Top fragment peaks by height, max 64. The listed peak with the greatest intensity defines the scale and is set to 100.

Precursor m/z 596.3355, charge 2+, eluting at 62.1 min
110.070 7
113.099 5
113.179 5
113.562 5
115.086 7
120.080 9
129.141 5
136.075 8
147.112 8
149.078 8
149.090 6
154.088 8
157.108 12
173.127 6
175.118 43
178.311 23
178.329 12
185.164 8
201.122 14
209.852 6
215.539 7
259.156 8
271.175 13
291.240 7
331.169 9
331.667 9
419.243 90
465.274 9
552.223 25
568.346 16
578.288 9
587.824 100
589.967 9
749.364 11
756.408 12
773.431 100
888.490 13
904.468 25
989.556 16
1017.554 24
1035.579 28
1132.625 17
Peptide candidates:
- RFAIVADMIR (prob. 98%)
Modified residues: none
Chemical formula: C53H90N16O13S
Monoisotopic mass: 1190.6594 Da
Explained intensity: 63%
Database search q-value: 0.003
Order not shown by the fragments: A3-D7
What each peak is: {"prec-17(2+)": 587.824, "b7": 773.431, "y3": 419.243, "y1": 175.118, "y9": 1035.579, "b8": 904.468, "b9": 1017.554, "a9": 989.556, "y2-17": 271.175, "y8": 888.490, "b7-17": 756.408, "y1-18": 157.108, "Imm-F": 120.080}

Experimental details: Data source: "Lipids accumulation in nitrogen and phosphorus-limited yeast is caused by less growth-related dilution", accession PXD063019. Species listed for the study: Yarrowia lipolytica and Rhodotorula toruloides. The sample: strain: IFO0880; material: cells; method: label-free data-dependent acquisition, Orbitrap Fusion Lumos. Proteolysis: trypsin. Fragmentation was carried out by HCD.